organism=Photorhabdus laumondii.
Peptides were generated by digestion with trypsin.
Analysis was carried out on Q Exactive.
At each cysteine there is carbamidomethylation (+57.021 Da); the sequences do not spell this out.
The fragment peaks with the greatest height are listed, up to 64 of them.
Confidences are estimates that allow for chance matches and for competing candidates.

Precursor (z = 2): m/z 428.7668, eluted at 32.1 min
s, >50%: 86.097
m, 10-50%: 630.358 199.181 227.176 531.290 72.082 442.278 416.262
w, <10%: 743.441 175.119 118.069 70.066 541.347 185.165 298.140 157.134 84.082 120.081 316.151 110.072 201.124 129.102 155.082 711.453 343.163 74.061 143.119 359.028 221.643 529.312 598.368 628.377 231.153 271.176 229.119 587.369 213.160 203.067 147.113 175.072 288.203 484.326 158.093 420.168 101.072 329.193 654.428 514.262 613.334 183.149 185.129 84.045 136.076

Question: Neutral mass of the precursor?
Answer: From (m/z − 1.00728) × 2 we get 855.519 Da.

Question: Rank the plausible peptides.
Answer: LLVDQIR
P(correct): 99%

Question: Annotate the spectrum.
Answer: {"86.097": "L/I immonium", "630.358": "y5", "199.181": "a2", "227.176": "b2", "531.290": "y4", "72.082": "V immonium", "416.262": "y3", "743.441": "y6", "175.119": "y1", "185.165": "LV-CO internal", "343.163": "VDQ internal", "271.176": "y2-NH3", "213.160": "LV internal", "288.203": "y2", "158.093": "y1-NH3", "101.072": "Q immonium", "514.262": "y4-NH3", "613.334": "y5-NH3", "84.045": "Q-NH3 immonium"}
Likely also present: IDVSLPGR [z=2] - b2 229.119, y3 329.193, y4 442.278, y5 529.312, y6 628.377